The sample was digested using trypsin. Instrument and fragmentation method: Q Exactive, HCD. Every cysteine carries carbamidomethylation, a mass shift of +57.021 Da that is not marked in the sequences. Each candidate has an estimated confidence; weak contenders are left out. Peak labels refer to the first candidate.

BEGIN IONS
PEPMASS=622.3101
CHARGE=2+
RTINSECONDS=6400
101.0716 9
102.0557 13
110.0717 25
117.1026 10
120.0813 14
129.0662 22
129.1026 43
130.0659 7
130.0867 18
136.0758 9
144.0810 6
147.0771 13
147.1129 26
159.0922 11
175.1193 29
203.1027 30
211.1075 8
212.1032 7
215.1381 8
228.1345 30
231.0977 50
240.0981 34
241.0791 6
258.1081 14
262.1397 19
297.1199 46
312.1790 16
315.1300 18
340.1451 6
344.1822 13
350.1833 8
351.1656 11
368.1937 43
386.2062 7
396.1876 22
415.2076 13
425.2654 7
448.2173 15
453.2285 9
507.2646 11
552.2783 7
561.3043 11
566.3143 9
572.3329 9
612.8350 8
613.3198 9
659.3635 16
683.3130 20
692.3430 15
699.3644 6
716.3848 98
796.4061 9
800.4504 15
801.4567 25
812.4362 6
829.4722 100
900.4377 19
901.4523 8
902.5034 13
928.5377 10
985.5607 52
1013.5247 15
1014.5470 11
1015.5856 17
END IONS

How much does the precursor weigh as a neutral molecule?
By the relation M = (m/z − 1.00728) × 2, M is 1242.606 Da.

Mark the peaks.
ion	m/z
y1	147.11
y2	262.14
y3	448.22
y4	561.30
y5	692.34
y6++	415.21
y7	900.44
y8	1013.52
y8++	507.26
b2	231.10
b3	344.18
b5	552.28
b6	683.31
b7	796.41
y1-H2O	129.10
y1-NH3	130.09
a2	203.10
internal AHM	340.15
internal LAHM	453.23
imm E	102.06
imm H	110.07
imm W	159.09

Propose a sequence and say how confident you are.
TELAHMIWDK - 0.99

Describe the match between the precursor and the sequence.
Theory gives m/z 622.3106; the error is then -0.8 ppm.